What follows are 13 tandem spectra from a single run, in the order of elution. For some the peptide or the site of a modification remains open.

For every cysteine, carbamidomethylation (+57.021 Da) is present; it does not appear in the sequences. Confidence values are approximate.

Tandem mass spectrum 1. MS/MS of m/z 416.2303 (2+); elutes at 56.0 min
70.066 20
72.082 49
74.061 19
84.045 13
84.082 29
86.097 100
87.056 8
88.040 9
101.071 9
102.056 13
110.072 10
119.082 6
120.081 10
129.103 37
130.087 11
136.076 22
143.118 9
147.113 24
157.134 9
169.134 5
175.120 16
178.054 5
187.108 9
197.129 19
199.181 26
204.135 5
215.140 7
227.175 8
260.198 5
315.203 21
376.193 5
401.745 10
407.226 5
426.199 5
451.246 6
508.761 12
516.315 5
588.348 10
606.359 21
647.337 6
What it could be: no peptide assigned

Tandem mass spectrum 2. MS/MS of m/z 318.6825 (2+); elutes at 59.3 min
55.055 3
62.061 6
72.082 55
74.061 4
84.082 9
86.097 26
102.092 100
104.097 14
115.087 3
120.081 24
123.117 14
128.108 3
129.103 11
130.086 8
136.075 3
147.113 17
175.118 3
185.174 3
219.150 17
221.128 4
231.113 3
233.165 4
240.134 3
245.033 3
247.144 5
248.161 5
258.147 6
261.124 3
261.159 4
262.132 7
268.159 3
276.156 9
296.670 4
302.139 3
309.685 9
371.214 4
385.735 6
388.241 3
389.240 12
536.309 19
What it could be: no reliable match

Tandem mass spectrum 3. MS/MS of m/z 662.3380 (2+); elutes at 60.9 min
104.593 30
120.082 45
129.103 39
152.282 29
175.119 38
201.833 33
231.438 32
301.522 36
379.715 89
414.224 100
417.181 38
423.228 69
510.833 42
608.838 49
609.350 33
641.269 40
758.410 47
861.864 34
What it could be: unassigned

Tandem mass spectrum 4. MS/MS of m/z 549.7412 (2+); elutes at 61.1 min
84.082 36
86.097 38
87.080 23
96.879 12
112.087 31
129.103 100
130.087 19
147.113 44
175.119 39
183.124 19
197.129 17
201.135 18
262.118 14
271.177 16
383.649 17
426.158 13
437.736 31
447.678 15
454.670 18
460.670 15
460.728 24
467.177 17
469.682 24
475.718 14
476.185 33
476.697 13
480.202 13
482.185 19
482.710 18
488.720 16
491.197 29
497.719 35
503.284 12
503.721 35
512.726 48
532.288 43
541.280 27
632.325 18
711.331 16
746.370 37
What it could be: no peptide assigned

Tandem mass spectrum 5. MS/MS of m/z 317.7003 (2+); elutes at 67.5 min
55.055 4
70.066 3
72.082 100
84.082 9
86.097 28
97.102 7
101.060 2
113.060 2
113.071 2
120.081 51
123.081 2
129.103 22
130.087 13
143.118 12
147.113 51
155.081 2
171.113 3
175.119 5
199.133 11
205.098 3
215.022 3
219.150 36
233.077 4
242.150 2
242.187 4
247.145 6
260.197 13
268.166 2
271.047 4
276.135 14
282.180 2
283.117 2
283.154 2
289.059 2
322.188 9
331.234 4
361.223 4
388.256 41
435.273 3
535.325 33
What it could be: unassigned

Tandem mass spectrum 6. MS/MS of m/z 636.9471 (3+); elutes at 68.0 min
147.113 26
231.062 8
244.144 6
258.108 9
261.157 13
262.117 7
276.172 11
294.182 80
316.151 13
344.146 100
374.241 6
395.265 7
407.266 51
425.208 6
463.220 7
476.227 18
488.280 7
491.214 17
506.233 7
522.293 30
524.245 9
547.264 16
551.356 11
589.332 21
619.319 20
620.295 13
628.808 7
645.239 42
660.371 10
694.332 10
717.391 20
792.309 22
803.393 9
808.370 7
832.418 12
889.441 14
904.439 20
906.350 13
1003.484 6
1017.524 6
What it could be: not identified

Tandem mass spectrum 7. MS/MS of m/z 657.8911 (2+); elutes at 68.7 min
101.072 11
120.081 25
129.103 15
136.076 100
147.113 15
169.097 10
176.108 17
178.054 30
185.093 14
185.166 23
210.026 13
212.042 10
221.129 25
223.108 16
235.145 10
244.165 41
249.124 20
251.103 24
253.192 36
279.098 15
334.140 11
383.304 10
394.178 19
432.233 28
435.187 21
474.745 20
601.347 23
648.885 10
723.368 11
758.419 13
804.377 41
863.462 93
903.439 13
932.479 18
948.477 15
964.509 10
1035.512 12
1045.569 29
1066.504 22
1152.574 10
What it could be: none found

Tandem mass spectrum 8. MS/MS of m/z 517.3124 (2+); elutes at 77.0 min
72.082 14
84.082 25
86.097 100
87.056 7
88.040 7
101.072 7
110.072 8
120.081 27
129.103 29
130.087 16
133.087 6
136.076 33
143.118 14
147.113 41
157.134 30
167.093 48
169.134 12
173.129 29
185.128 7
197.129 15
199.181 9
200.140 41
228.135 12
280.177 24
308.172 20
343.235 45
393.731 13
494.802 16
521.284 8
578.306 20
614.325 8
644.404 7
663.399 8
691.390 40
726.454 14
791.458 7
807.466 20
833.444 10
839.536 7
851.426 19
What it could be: unassigned

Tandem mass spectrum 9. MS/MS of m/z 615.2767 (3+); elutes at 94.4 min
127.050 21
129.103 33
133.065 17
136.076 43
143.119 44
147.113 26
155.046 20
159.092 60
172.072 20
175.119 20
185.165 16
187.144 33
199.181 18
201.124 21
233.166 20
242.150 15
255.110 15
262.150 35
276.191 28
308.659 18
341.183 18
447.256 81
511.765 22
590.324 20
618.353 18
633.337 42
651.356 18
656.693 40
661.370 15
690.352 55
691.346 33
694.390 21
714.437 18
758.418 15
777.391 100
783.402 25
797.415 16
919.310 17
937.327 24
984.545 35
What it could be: no peptide assigned

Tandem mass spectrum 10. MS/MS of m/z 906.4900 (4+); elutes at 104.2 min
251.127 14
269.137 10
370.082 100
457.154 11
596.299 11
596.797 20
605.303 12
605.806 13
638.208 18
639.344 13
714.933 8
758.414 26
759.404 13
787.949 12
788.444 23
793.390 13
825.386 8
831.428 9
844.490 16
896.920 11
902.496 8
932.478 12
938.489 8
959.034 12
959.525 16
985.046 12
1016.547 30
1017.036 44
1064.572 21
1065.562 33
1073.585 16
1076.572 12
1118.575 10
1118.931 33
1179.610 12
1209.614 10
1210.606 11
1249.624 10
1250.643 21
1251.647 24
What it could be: not identified

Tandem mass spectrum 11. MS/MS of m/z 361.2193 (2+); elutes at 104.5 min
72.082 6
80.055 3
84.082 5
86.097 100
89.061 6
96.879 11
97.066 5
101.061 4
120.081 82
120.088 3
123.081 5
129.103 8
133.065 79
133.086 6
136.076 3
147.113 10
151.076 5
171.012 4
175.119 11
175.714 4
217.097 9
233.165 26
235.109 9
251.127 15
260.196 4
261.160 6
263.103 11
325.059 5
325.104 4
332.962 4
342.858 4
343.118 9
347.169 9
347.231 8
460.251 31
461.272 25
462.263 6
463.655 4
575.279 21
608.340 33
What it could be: unknown

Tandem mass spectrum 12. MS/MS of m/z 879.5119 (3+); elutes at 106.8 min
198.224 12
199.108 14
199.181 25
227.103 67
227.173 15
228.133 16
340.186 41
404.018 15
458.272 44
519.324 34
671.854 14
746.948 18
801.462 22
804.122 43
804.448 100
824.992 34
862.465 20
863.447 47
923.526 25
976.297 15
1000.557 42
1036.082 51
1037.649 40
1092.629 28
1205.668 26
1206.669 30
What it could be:
1) ILPEIASTYGVLLNDPQLKIPVSR | 0.90
Identified fragments:
199.108: int PE-CO
199.181: a2
227.103: int PE
227.173: b2
228.133: int LN
340.186: int LPE
458.272: y4
519.324: y9++
746.948: y13++
804.122: y22+++
824.992: y15++
1000.557: y18++
1036.082: y19++
1037.649: y9
1092.629: y20++
1205.668: y22++

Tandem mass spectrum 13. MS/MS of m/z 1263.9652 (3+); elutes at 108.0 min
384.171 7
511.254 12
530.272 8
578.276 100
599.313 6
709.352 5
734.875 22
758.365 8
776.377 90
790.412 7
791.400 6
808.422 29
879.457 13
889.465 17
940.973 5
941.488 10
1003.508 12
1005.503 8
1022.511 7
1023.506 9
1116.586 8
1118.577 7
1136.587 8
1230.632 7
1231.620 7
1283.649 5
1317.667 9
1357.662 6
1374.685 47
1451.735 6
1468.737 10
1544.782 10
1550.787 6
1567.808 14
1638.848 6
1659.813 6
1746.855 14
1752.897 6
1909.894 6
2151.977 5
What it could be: no confident match

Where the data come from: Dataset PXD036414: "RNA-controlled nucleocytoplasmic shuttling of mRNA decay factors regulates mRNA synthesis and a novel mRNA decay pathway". Sample source (organism): Saccharomyces cerevisiae. Recorded for this sample: treatment: anti-FLAG pull-down (bait Xrn1-FLAG); extract: SDS-PAGE in-gel tryptic digest. Enzymatic digestion was performed using trypsin. These are HCD spectra acquired on Q Exactive.